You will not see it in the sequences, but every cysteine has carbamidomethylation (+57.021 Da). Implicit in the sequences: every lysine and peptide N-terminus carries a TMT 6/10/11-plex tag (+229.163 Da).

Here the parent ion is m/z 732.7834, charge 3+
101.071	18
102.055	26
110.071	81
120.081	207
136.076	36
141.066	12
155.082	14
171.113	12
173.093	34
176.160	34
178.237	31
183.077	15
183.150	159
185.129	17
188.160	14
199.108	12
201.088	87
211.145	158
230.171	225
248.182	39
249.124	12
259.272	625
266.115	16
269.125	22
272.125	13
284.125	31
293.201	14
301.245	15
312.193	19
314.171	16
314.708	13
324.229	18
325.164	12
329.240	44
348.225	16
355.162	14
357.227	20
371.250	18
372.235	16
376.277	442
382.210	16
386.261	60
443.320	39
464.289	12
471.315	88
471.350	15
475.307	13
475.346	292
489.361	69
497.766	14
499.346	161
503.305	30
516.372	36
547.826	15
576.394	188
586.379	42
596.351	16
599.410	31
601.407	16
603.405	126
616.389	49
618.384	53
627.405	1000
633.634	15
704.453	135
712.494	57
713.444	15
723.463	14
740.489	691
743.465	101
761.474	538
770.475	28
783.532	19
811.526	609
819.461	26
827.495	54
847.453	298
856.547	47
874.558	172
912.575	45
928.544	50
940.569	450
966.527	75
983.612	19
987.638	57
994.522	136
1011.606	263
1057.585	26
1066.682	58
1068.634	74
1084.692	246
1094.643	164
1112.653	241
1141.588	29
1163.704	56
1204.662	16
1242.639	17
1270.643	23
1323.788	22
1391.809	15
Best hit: VGLQIAEATPLIGTQVK (confidence 99%)
Modified residues: only the fixed ones
Chemical formula: C94[13C]8H176N22[15N]2O28
Monoisotopic mass: 2195.3295 Da
Bonds covered: 16 of 16
Protein match: Menaquinol:cytochrome c reductase cytochrome b subunit (qcrB, P46912)
Organism: Bacillus subtilis
Explained peaks: b4+ at 627.405; b5+ at 740.489; b6+ at 811.526; y5+ at 761.474; b7+ at 940.569; y1+ at 376.277; y2+ at 475.346; b8+ at 1011.606; y8+ at 1084.692; b9+ at 1112.653; whole tag at 230.171; y6+ at 874.558; b9-H2O+ at 1094.643; b3+ at 499.346; internal-PL-CO at 183.150; internal-PL at 211.145; y4+ at 704.453; y3+ at 603.405; y5-H2O+ at 743.465; internal-AE at 201.088; b2+ at 386.261; y8-H2O+ at 1066.682; a5+ at 712.494; y7+ at 987.638; y6-H2O+ at 856.547; a7+ at 912.575; b1+ at 329.240; y3-NH3+ at 586.379; internal-AT at 173.093; a4+ at 599.410; imm E at 102.055; a6+ at 783.532; a8+ at 983.612; internal-TPL at 312.193; internal-PLI at 324.229; imm Q at 101.071; internal-IA at 185.129; y5-H2O++ at 372.235; internal-IAE at 314.171; a3+ at 471.350; a1+ at 301.245; internal-AE-H2O at 183.077; internal-AT-H2O at 155.082; b5-NH3+ at 723.463; internal-AEA at 272.125; internal-GL at 171.113; internal-TP at 199.108

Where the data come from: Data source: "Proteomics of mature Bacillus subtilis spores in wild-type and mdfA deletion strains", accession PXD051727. The specimen is from Bacillus subtilis PY79. Recorded for this sample: strain: PY79; material: mature spores; extract: high pH reversed-phase peptide fraction; fraction: 6. Digestion was done with trypsin. Spectra were acquired on Orbitrap Fusion.